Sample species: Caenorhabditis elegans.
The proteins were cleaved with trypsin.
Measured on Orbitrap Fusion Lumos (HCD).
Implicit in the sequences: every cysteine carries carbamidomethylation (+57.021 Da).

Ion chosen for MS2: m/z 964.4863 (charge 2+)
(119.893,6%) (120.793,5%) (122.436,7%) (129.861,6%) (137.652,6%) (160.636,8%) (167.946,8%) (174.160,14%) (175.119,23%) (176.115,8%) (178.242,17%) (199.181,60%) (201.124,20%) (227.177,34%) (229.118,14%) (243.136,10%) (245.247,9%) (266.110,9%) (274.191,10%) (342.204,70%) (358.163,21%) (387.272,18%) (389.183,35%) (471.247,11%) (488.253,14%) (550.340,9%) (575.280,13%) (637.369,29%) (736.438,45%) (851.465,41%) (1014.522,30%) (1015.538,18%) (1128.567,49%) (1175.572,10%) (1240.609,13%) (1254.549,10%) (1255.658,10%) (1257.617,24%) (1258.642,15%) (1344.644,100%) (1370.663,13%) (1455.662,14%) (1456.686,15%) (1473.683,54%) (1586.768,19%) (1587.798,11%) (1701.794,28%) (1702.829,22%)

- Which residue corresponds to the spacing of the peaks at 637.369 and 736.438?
  The peaks are 99.069 apart, matching valine (V) with residue mass 99.068.

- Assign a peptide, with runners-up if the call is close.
  1) LIDLESENYDVSYIVR	firm, 99%

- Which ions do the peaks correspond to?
  175.119: y1 | 199.181: a2 | 201.124: int(ID-CO) | 227.177: b2 | 229.118: int(ID) | 243.136: int(LE) | 274.191: y2 | 342.204: b3 | 358.163: int(DLE) | 387.272: y3 | 471.247: int(IDLE) | 550.340: y4 | 637.369: y5 | 736.438: y6 | 851.465: y7 | 1014.522: y8 | 1128.567: y9 | 1257.617: y10 | 1344.644: y11 | 1455.662: y12-H2O | 1456.686: y12-NH3 | 1473.683: y12 | 1586.768: y13 | 1701.794: y14

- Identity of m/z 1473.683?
  m/z 1473.683 is due to y12, that is, the last 12 residues (ESENYDVSYIVR), charge 1+.

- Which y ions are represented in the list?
  y1, y2, y3, y4, y5, y6, y7, y8, y9, y10, y11, y12, y13 and y14.

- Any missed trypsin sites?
  Zero missed sites.

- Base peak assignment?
  The peak at m/z 1344.644 is the ion y11, which here means the last 11 residues (SENYDVSYIVR), charge 1+.